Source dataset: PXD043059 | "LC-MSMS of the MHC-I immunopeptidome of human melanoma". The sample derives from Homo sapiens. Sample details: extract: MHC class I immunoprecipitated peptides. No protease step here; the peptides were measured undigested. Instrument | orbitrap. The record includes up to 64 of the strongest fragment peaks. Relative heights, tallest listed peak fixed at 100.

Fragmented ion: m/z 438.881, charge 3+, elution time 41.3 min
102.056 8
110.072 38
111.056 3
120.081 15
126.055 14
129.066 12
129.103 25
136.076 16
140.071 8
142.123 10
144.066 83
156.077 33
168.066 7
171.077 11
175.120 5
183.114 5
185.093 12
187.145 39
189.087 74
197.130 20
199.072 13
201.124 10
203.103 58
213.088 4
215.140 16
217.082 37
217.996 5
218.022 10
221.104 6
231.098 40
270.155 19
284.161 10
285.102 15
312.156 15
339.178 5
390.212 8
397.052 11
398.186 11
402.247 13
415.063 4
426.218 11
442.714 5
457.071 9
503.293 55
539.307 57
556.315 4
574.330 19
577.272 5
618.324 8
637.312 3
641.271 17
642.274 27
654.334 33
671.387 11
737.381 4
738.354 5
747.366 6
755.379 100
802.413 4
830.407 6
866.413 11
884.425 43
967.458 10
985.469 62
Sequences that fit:
* DTITETDLRNH, 0.99
Mods: none
Molecular formula: C53H87N17O22
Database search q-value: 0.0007
Protein: Pre-mRNA-splicing factor RBM22 (RBM22, Q9NW64)
Protein's organism: Homo sapiens
Fragment assignments:
ion	m/z
immonium E	102.056
immonium H	110.072
y1	156.077
internal TI-CO	187.145
a2	189.087
internal TI-H2O	197.130
b2-H2O	199.072
internal TE-CO	203.103
internal TE-H2O	213.088
internal TI	215.140
b2	217.082
internal TE	231.098
y4²⁺	270.155
b3-H2O	312.156
y3	426.218
y7²⁺	442.714
y4	539.307
y5-NH3	637.312
y5	654.334
y6-H2O	737.381
y6-NH3	738.354
y6	755.379
y7-H2O	866.413
y7	884.425
y8-H2O	967.458
y8	985.469
Apparently also in the isolation window: M[Oxidation]HIQDPASQRL [z=3] - b2 285.102, b3 398.186, y4 503.293, y5 574.330, b5 641.271, y6 671.387